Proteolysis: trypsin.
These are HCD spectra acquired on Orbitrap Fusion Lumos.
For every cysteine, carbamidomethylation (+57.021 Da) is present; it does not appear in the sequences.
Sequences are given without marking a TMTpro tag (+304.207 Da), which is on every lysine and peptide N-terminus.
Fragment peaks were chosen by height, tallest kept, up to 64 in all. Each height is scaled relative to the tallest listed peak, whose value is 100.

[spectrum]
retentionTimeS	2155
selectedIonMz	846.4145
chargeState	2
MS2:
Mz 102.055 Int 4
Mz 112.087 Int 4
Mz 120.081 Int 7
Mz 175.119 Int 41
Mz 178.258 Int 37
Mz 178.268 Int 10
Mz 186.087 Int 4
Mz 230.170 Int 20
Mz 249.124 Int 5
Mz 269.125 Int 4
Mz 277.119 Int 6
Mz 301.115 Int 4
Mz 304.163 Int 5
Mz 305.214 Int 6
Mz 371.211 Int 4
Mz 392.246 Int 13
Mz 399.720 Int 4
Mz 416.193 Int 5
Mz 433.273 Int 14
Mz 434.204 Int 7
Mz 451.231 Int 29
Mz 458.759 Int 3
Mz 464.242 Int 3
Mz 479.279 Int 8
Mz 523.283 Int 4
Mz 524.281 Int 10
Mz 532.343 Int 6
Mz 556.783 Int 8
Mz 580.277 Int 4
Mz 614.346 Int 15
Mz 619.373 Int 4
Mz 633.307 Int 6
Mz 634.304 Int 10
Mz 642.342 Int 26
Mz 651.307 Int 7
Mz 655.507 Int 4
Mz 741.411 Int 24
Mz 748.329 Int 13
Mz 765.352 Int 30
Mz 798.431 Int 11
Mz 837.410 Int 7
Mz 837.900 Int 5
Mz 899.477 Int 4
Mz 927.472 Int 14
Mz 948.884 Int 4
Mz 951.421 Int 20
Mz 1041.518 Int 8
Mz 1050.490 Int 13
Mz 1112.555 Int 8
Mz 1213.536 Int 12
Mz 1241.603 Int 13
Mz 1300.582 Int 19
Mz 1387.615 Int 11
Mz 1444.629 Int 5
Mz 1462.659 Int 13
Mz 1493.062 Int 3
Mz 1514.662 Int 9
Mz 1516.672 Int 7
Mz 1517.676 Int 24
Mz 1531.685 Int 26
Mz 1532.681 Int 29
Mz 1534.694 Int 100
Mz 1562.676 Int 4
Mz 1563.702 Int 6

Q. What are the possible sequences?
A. SSYVGENAEFER
Probability correct: 0.99

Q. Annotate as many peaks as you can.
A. 175.119: y1, 304.163: y2, 451.231: y3, 580.277: y4, 651.307: y5, 765.352: y6, 951.421: y8, 1050.490: y9, 1213.536: y10, 1300.582: y11, 392.246: b1, 479.279: b2, 642.342: b3, 741.411: b4, 798.431: b5, 927.472: b6, 1041.518: b7, 1112.555: b8, 1241.603: b9, 434.204: y3-NH3, 633.307: y5-H2O, 748.329: y6-NH3, 614.346: a3, 899.477: a6, 837.410: prec-H2O++, 837.900: prec-NH3++, 186.087: int. NA, 249.124: int. EF-CO, 277.119: int. EF, 301.115: int. GEN, 102.055: imm E, 112.087: imm R-NH3, 120.081: imm F, 305.214: cleaved tag

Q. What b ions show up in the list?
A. b1, b2, b3, b4, b5, b6, b7, b8 and b9.